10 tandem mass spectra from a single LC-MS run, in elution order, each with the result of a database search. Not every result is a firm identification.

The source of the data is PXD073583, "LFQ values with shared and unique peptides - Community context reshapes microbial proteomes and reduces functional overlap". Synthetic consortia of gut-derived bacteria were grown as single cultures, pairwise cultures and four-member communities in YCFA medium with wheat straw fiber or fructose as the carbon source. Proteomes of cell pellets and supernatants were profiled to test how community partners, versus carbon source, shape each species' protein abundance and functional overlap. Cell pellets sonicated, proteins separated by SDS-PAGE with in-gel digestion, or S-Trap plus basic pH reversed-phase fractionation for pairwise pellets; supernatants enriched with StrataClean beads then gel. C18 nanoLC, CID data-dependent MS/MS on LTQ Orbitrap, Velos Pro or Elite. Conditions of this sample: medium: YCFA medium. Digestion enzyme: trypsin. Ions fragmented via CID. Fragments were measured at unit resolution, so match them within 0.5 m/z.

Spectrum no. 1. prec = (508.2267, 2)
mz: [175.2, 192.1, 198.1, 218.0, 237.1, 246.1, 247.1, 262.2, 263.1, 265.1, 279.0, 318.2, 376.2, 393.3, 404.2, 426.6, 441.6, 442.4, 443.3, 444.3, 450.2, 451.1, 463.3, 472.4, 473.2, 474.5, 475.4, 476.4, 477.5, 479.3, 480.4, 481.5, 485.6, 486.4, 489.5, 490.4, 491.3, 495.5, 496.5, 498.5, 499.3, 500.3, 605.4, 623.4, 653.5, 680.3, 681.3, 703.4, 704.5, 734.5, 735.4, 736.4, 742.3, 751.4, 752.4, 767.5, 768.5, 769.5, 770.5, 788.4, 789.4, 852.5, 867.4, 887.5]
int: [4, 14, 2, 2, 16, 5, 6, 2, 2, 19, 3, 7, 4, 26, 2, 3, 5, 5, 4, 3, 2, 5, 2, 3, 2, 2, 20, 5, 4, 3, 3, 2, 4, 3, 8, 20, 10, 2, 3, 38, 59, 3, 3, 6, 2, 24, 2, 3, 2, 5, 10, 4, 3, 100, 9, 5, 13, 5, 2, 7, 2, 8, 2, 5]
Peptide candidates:
- YTAGN[Deamidated]DFAR (confidence 0.95)
Modifications: deamidation on N5
Residues the ladder does not order: G4-F7
Peak identities: 175.2 is y1, 237.1 is a2, 246.1 is y2, 247.1 is b2-H2O, 265.1 is b2, 318.2 is b3-H2O, 393.3 is y3 or b4, 490.4 is y4-H2O or b5-H2O, 499.3 is parent-H2O 2+, 680.3 is y6, 681.3 is y6 isotope, 742.3 is a7, 751.4 is y7, 852.5 is y8

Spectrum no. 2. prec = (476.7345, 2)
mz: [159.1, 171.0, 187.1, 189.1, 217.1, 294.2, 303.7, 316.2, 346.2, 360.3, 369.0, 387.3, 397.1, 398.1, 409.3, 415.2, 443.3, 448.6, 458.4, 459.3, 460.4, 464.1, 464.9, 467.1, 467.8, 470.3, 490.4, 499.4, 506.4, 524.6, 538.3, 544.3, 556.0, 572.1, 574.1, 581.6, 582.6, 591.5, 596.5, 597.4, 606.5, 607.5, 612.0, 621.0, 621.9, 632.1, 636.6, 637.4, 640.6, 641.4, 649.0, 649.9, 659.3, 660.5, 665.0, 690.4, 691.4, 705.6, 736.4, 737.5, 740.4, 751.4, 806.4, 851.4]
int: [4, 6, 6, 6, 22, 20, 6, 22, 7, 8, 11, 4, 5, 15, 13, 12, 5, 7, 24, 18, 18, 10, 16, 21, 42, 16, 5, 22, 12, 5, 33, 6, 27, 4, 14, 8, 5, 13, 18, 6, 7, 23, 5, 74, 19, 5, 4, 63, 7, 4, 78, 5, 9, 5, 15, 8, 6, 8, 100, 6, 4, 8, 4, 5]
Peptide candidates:
- TDVVEN[Deamidated]FK (confidence 0.99)
Modifications: deamidation on N6
Residues the ladder does not order: none
Peak identities: 189.1 is a2, 217.1 is b2, 294.2 is y2, 316.2 is b3, 369.0 is y6 2+, 387.3 is a4, 409.3 is y3, 415.2 is b4, 467.8 is parent-H2O 2+, 538.3 is y4, 544.3 is b5, 637.4 is y5, 659.3 is b6, 660.5 is b6 isotope, 736.4 is y6, 737.5 is y6 isotope, 806.4 is b7, 851.4 is y7

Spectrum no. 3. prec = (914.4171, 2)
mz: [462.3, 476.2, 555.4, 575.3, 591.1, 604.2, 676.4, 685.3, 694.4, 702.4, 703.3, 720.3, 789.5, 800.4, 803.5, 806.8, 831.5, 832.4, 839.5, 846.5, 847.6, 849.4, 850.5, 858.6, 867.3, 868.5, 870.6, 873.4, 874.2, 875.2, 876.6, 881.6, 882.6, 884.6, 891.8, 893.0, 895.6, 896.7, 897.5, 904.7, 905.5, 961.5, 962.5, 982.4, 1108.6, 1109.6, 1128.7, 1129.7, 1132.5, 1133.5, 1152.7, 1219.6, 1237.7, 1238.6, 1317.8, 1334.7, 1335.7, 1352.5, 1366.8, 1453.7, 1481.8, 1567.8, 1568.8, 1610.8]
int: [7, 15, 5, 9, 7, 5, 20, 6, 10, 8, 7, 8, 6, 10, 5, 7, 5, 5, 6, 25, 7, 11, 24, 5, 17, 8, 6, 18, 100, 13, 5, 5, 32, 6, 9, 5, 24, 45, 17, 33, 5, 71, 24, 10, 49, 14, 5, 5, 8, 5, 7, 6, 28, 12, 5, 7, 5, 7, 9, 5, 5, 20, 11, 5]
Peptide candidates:
- LM[Oxidation]NSEEFN[Deamidated]GLTVEEAK (confidence 0.99)
Modifications: oxidation on M2 and deamidation on N8
Residues the ladder does not order: L1-M2, A15-K16
Peak identities: 462.3 is b4, 476.2 is y4, 575.3 is y5, 676.4 is y6, 702.4 is b6-H2O, 720.3 is b6, 789.5 is y7, 839.5 is a7, 846.5 is y8, 847.6 is y8 isotope, 849.4 is b7-H2O, 850.5 is b7-NH3, 867.3 is b7, 868.5 is b7 isotope, 961.5 is y9, 962.5 is y9 isotope, 982.4 is b8, 1108.6 is y10, 1109.6 is y10 isotope, 1219.6 is y11-H2O, 1237.7 is y11, 1238.6 is y11 isotope, 1334.7 is b12-H2O, 1352.5 is b12, 1366.8 is y12, 1453.7 is y13, 1481.8 is b13, 1567.8 is y14, 1568.8 is y14 isotope, 1610.8 is b14

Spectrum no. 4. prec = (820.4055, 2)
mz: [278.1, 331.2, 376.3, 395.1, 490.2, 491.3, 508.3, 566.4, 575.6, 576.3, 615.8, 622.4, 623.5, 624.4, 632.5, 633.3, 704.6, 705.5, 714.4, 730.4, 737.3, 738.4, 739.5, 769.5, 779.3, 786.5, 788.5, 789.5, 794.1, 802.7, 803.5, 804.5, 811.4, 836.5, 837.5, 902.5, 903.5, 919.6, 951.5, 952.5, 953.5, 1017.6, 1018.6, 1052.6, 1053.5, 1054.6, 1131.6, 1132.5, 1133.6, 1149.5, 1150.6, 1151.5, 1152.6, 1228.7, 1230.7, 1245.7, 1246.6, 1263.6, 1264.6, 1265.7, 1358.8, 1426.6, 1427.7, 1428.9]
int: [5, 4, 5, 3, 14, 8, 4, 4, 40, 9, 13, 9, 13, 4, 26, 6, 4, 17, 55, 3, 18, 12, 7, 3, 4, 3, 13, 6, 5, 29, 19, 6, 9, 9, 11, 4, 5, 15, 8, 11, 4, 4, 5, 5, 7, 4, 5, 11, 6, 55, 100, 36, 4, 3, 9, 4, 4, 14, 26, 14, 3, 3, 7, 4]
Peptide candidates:
- VLYN[Deamidated]PTDVDNLM[Oxidation]TK (confidence 0.65)
- VLYNPTDVDN[Deamidated]LM[Oxidation]TK (confidence 0.15)
- VLYNPTDVDNLM[Oxidation]TK selected as M+1 (confidence 0.05)
The extra dalton could be deamidation or an isotope peak.
Peak identities (best match): 376.3 is b3, 395.1 is y3, 490.2 is y4-H2O, 508.3 is y4, 575.6 is y10 2+, 622.4 is y5, 705.5 is y12-H2O 2+, 714.4 is y12 2+, 737.3 is y6, 786.5 is b7-H2O, 811.4 is parent-H2O 2+, 836.5 is y7, 903.5 is b8, 951.5 is y8, 1018.6 is b9, 1052.6 is y9, 1131.6 is y10-H2O, 1132.5 is b10, 1133.6 is b10 isotope, 1149.5 is y10, 1228.7 is b11-NH3, 1245.7 is b11, 1246.6 is y11-H2O, 1264.6 is y11, 1265.7 is y11 isotope, 1427.7 is y12, 1428.9 is y12 isotope

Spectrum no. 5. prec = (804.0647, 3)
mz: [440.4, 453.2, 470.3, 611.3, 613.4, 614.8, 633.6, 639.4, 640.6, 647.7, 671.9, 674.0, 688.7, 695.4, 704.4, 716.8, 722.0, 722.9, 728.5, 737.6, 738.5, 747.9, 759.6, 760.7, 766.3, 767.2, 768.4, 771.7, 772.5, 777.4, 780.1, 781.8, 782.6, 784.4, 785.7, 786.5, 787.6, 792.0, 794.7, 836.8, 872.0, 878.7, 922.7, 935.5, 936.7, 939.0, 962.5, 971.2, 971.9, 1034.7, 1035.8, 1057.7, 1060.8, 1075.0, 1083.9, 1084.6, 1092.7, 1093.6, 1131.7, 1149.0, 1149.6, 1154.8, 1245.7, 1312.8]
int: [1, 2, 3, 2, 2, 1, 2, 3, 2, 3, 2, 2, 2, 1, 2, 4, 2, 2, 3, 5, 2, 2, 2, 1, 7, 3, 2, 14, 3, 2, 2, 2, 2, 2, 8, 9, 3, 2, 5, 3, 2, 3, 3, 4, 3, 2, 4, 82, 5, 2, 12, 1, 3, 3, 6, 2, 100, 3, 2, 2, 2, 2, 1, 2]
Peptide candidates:
- TGLKHDEGPDIGGPVGPYVQSER selected as M+2 (confidence 0.75)
Peak identities: 639.4 is b13 2+, 785.7 is y15 2+

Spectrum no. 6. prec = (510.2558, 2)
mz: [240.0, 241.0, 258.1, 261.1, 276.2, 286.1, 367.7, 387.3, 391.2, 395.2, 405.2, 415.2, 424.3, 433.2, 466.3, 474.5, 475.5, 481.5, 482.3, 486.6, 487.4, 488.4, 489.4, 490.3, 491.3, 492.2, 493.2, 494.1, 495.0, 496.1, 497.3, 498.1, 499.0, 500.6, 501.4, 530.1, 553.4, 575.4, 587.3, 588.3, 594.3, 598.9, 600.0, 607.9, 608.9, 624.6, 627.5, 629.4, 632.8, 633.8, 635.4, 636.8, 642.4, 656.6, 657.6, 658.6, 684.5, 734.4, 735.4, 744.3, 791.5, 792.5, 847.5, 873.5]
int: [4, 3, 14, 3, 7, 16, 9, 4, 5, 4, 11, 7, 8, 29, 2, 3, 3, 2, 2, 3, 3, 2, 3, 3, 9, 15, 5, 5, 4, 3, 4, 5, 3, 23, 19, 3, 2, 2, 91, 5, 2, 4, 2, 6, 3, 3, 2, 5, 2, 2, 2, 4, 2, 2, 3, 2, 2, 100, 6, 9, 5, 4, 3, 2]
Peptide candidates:
- N[Deamidated]GIFPVDEK (confidence 0.99)
Modifications: deamidation on N1
Residues the ladder does not order: N1-G2
Peak identities: 258.1 is a3 or y2-H2O, 276.2 is y2, 286.1 is b3, 367.7 is y6 2+, 391.2 is y3, 405.2 is a4, 424.3 is y7 2+, 433.2 is b4, 490.3 is y4, 587.3 is y5, 588.3 is y5 isotope, 629.4 is b6, 734.4 is y6, 735.4 is y6 isotope, 744.3 is b7, 847.5 is y7, 873.5 is b8

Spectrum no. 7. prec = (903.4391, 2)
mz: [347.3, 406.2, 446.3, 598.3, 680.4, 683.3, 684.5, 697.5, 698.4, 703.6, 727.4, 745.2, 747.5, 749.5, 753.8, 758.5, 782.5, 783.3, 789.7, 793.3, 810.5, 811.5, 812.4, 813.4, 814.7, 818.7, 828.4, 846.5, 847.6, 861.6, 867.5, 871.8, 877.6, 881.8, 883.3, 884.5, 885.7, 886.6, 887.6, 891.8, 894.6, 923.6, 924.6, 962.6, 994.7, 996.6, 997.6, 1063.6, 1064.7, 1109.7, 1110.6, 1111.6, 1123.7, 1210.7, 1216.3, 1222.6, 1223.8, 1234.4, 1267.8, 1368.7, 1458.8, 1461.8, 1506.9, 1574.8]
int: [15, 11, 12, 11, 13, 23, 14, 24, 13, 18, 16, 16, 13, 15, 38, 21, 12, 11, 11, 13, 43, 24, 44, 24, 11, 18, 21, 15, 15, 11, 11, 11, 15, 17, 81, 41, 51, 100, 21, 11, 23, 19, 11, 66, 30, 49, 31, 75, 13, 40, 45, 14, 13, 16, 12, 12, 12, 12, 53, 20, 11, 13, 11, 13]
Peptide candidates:
- DANPN[Deamidated]AIILAENYGSSR (confidence 0.85)
- DAN[Deamidated]PNAIILAENYGSSR (confidence 0.10)
The fragments leave the site open.
Modifications: deamidation on N5
Residues the ladder does not order: D1-N3, P4-A6, N12-Y13, G14-R17
Peak identities (best match): 406.2 is y4, 680.4 is b7-NH3, 683.3 is y6, 697.5 is b7, 698.4 is b7 isotope, 753.8 is y14 2+, 782.5 is a8, 810.5 is b8, 811.5 is b8 isotope, 812.4 is y7, 813.4 is y7 isotope, 883.3 is y8, 884.5 is y8 isotope, 894.6 is parent-H2O 2+, 923.6 is b9, 924.6 is b9 isotope, 994.7 is b10, 996.6 is y9, 997.6 is y9 isotope, 1109.7 is y10, 1123.7 is b11, 1222.6 is y11

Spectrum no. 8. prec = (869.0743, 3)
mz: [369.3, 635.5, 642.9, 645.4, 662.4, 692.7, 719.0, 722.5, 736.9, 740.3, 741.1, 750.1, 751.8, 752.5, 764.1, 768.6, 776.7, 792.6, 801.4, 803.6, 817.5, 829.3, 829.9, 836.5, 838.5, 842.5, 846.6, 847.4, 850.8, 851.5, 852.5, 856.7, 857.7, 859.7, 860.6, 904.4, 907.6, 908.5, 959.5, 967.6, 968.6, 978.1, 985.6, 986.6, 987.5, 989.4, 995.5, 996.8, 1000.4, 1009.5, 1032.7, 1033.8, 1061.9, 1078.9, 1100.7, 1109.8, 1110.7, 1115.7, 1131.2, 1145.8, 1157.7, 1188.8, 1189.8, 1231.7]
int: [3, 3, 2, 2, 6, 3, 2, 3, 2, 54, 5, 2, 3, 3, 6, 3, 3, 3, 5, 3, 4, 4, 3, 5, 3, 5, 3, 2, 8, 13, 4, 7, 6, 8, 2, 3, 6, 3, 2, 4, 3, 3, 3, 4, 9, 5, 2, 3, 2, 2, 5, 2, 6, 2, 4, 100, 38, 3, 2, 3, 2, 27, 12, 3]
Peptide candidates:
- EVSAPGSYWEDGHWVEIPAM[Oxidation]SIK selected as M+1 (confidence 0.99)
Modifications: oxidation on M20
Residues the ladder does not order: E1-V2, S3-A4, P5-Y8, W9-W14, E16-I17, P18-K23
Peak identities: 662.4 is y6, 740.3 is y19 3+, 801.4 is b14 2+, 850.8 is b15 2+, 904.4 is y8, 907.6 is y15 2+, 1109.8 is y19 2+, 1188.8 is y21 2+

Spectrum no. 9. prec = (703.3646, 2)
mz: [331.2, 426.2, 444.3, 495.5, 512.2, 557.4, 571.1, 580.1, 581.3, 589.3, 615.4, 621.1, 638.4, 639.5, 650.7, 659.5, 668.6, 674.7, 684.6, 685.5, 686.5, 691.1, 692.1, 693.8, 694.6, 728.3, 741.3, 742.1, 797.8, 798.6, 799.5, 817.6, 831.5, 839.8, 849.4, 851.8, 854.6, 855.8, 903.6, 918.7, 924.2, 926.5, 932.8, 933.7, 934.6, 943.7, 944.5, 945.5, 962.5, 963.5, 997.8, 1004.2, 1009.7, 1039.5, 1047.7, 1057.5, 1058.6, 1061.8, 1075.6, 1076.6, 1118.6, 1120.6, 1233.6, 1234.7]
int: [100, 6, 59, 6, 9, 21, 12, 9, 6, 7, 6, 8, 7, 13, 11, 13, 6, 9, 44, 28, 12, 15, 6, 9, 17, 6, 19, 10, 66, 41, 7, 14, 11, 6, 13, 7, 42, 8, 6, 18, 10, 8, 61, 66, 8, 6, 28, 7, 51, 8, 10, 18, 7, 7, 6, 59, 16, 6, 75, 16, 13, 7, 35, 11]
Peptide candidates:
- TAN[Deamidated]GEDIFLLPSK (confidence 0.98)
Modifications: deamidation on N3
Residues the ladder does not order: T1-A2, I7-F8, P11-K13
Peak identities: 331.2 is y3, 426.2 is y4-H2O, 444.3 is y4, 557.4 is y5, 589.3 is b6, 694.6 is parent-H2O 2+, 817.6 is y7, 849.4 is b8, 932.8 is y8, 944.5 is b9-H2O, 962.5 is b9, 963.5 is b9 isotope, 1057.5 is b10-H2O, 1058.6 is b10-H2O isotope, 1061.8 is y9, 1075.6 is b10, 1076.6 is b10 isotope, 1118.6 is y10, 1233.6 is y11, 1234.7 is y11 isotope

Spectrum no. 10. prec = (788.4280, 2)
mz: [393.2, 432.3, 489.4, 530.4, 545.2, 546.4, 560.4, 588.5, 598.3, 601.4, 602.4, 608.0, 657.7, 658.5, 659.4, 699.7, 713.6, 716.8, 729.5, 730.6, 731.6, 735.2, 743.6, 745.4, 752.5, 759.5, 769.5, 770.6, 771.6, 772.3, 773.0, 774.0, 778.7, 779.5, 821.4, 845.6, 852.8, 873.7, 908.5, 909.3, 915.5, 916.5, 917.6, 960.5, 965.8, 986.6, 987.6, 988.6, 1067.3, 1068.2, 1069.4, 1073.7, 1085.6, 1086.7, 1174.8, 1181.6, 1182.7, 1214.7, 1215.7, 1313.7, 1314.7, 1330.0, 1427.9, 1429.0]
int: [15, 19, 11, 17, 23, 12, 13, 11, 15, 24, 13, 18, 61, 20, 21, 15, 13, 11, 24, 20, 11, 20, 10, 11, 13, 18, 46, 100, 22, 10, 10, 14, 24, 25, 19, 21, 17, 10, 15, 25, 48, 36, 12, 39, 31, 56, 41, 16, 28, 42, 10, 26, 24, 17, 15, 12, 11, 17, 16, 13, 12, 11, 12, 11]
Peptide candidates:
- FIVEVAWQAHFVK selected as M+2 (confidence 0.80)
- FIVEVAWQ[Deamidated]AHFVK selected as M+1 (confidence 0.10)
The extra dalton could be deamidation or an isotope peak.
Peak identities (best match): 393.2 is y3, 489.4 is b4, 530.4 is y4, 560.4 is a5, 588.5 is b5, 601.4 is y5, 608.0 is y10 2+, 657.7 is y11 2+, 659.4 is b6, 729.5 is y6, 778.7 is parent-H2O 2+, 845.6 is b7, 915.5 is y7, 916.5 is y7 isotope, 986.6 is y8, 987.6 is y8 isotope, 1085.6 is y9, 1086.7 is y9 isotope, 1181.6 is b10, 1182.7 is b10 isotope, 1214.7 is y10, 1215.7 is y10 isotope, 1313.7 is y11, 1314.7 is y11 isotope, 1427.9 is b12, 1429.0 is b12 isotope